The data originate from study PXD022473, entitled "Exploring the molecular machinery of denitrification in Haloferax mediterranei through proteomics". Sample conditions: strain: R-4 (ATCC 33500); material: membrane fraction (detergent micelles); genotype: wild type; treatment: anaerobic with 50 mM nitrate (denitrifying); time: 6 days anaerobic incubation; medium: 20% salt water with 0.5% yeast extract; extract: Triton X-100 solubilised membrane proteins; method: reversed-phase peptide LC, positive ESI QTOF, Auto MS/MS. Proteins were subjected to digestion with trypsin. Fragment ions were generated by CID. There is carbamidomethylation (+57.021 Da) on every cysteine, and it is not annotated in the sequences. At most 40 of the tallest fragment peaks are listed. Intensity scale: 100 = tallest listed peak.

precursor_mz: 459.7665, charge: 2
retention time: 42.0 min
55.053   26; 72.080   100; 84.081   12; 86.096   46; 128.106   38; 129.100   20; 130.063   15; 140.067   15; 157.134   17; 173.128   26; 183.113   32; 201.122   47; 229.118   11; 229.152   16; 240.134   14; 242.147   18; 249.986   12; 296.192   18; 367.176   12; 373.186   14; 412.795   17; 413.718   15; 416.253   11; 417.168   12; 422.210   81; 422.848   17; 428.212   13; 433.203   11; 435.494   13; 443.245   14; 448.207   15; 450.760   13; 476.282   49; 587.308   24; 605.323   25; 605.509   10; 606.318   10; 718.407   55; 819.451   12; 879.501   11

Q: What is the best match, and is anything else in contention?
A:
- VTLEITSR (99%)

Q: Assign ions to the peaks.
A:
- y4, 476.28
- y5, 605.32
- y6, 718.41
- y7, 819.45
- b2, 201.12
- b4, 443.25
- y5-H2O, 587.31
- b2-H2O, 183.11
- b3-H2O, 296.19
- a2, 173.13
- precursor-H2O²⁺, 450.76
- imm V, 72.08
- imm L/I, 86.10

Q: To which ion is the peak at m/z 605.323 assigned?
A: That peak, m/z 605.323, is y5: the last 5 residues (EITSR), charge 1+.

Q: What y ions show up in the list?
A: y4, y5, y6 and y7.

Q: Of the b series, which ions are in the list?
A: b2 and b4.